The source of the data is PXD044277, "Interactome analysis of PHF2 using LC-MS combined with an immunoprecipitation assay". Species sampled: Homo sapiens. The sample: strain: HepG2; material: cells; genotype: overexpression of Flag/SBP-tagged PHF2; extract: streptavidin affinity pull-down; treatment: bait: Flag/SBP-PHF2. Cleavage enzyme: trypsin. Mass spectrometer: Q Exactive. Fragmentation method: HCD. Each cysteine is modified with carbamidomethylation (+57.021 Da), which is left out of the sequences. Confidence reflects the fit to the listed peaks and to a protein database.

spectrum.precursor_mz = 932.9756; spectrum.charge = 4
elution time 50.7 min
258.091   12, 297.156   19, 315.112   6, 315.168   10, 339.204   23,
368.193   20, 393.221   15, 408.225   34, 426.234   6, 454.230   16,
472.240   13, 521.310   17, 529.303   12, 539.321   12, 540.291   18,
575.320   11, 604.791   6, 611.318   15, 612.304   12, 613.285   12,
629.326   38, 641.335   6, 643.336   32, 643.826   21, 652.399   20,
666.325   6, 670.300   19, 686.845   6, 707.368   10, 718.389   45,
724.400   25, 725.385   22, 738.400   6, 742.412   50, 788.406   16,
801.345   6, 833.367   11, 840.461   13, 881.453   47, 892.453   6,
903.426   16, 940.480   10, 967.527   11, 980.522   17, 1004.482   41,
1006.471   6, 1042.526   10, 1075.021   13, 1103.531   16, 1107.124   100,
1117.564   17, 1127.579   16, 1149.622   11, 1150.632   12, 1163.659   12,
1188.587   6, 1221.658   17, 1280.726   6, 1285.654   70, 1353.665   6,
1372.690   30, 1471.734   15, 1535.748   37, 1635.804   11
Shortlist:
1. NVTASGVIPQISLIMGPCAGGAVYSPALTDFTFM(ox)VK, 90%
Precursor mass error: +1.9 ppm | Backbone bonds with an ion: 16 of 35 | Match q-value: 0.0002 | Organism: Homo sapiens | Neutral mass: 3727.873 Da
Matched peaks: internal PC = 258.091, b3-H2O = 297.156, internal GPC = 315.112, b3 = 315.168, internal IPQ = 339.204, b4-H2O = 368.193, y3 = 393.221, internal PQIS = 426.234, internal PQISL = 539.321, y4 = 540.291, b7-H2O = 611.318, b7-NH3 = 612.304, b7 = 629.326, y5 = 641.335, y11²⁺ = 643.336, y12²⁺ = 686.845, b8-H2O = 724.400, b8-NH3 = 725.385, b8 = 742.412, y6 = 788.406, y7 = 903.426, y8-CH4SO = 940.480, b10 = 967.527, y8 = 1004.482, y9 = 1117.564, b12-H2O = 1149.622, b12-H2O+i = 1150.632, y10 = 1188.587, y11-CH4SO = 1221.658, b13 = 1280.726, y11 = 1285.654, y12 = 1372.690, y13 = 1535.748